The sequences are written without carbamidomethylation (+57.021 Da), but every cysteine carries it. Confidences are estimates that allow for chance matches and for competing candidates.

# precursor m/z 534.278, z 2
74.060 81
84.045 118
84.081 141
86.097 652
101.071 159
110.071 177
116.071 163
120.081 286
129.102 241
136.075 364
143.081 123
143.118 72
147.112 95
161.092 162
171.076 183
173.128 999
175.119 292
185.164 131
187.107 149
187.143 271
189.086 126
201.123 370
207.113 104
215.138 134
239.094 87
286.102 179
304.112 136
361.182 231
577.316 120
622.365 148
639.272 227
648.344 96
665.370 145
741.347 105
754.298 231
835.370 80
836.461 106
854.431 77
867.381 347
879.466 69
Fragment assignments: {"175.119": "y1", "665.370": "y5", "879.466": "y7", "189.086": "b2", "304.112": "b3", "648.344": "y5-NH3", "171.076": "b2-H2O", "286.102": "b3-H2O", "161.092": "a2", "74.060": "T immonium", "120.081": "F immonium"}
Assignment: STDVAK[Carbamyl]TFR
P(correct): 0.85
Formula: C45H74N14O16; Theoretical neutral mass: 1066.5407 Da; Explained intensity: 22%; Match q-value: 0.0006; Protein match: Plastin-2 (LCP1, P13796); Organism: Homo sapiens; Order not shown by the fragments: S1-T2, A5-F8

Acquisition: Source organism: Homo sapiens. Recorded for this sample: material: saliva. Digestion enzyme: trypsin. Fragmentation: HCD; instrument: Q Exactive.